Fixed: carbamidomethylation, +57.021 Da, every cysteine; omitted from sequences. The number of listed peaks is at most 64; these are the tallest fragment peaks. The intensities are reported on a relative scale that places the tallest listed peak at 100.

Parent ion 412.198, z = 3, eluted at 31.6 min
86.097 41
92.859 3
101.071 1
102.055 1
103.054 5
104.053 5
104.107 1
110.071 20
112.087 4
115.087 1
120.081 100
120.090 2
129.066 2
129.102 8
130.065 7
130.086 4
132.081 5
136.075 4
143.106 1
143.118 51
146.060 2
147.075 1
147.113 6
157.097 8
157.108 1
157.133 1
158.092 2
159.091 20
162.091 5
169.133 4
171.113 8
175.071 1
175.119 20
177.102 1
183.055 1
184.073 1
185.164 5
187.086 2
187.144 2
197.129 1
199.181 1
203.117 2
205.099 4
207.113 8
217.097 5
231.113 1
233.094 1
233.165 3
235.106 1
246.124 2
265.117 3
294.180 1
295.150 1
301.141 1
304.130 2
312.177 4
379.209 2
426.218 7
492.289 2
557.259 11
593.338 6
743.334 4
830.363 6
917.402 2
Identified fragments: y1 +R at 175.119 | y2 +H at 312.177 | y3 +N at 426.218 | y4 +M at 557.259 | y5 +W at 743.334 | y6 +S at 830.363 | y7 +S at 917.402 | b2 +AV at 171.113 | y1-18 at 157.108 | y1-17 at 158.092 | y2-17 at 295.150 | y3-17^2 at 205.099 | a2 at 143.118 | int SS-28 at 147.075 | int SS at 175.071 | int FS-28 at 207.113 | int FS-18 at 217.097 | int FS at 235.106 | imm M at 104.053 | imm H at 110.071 | imm R-17 at 112.087 | imm F at 120.081 | imm W at 159.091
Ranking:
1) AVFSSWMNHR (confidence 0.99)
Molecular formula: C55H79N17O14S
Calculated monoisotopic mass: 1233.5713 Da
Share of listed intensity explained: 65%
Backbone bonds with an ion: 8 of 9
Source protein: Pyruvate, phosphate dikinase (ppdK, A0A9W6GSG4)
Protein positions: 213-222
Neutral mass: 1233.572 Da

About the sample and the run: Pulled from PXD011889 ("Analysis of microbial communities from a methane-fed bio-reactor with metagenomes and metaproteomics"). Sample details: organism: bioreactor microbial community (Methylocystis, Pseudoxanthomonas, Meiothermus); treatment: methane with selenate as electron acceptor. Digestion protease: trypsin. Acquisition: HCD on Q Exactive Plus.